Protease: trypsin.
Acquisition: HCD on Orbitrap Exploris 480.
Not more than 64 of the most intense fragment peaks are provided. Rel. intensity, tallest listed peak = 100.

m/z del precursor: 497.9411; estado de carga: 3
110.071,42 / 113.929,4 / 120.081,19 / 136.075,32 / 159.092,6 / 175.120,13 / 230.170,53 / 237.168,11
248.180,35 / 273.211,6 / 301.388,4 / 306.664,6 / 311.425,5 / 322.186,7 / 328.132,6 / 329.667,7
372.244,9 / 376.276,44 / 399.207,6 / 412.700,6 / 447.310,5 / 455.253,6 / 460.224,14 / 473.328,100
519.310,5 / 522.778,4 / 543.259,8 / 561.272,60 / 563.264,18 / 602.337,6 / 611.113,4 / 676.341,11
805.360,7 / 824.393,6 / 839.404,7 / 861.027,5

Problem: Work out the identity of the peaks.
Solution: 376.276 (y1 +K(tmt)); 473.328 (y2 +P); 237.168 (y2++); 460.224 (b2 +(tmt)-DD); 561.272 (b3 +T); 805.360 (b5 +PM(ox)); 543.259 (b3-H2O); 230.170 (whole tag)

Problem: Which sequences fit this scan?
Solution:
* (tmt)-DDTPM(ox)TLPK(tmt), probable

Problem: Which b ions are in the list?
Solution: b2, b3 and b5.

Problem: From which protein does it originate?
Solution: Amyloid beta precursor like protein 1 (APLP1, P51693), residues 517 to 525.

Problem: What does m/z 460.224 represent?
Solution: Identity of m/z 460.224: b2 - the first 2 residues (DD), charge 1+.

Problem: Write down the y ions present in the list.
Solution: y1 and y2.